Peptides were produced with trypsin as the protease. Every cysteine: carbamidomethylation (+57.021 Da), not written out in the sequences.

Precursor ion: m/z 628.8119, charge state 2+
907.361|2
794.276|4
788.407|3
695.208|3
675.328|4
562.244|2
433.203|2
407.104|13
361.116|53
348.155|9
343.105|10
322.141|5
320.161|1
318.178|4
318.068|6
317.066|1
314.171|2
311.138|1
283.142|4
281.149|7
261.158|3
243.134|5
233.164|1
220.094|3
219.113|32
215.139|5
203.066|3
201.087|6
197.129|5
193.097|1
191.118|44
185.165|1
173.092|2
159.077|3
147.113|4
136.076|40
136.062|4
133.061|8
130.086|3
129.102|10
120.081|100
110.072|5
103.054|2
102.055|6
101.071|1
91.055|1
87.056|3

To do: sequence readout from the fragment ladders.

The precursor sits at m/z 628.8119 with charge 2+, so the neutral mass is 1255.609 Da.

From a start of water plus a proton (19.018), the y ions read from the C-terminal end:
y1 147.113: +128.095 = K
y2 261.158: +114.045 = N
y3 318.178: +57.020 = G
y4 433.203: +115.025 = D
y5 562.244: +129.041 = E
y6 675.328: +113.084 = L/I
y7 788.407: +113.079 = L/I
Subtract the last y ion from the whole peptide (MH+): 468.21 = residues not identified by this step

The b ladder begins at 1.007 (a proton) and is read from the N-terminus:
b2 159.077: +158.070 = possibly A + S, or G + T
b3 322.141: +163.064 = Y

Given the precursor mass, the b ion at 322.141 and the y ion at 788.407 break bonds that are 147.08 apart: F

Result: <gap 158.070>YFLLEDGNK, incomplete where a mass is shown. L = Leu or Ile.

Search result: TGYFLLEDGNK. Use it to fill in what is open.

The gap of 158.070 is TG, calculated 158.069.
The peptide's calculated mass is 1255.608 Da.

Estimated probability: 99%
Explained peaks: y1 (147.113) | y2 (261.158) | y3 (318.178) | y4 (433.203) | y5 (562.244) | y6 (675.328) | y7 (788.407) | b2 (159.077) | b3 (322.141) | y1-H2O (129.102) | y1-NH3 (130.086) | immonium N (87.056) | immonium E (102.055) | immonium F (120.081) | immonium Y (136.076)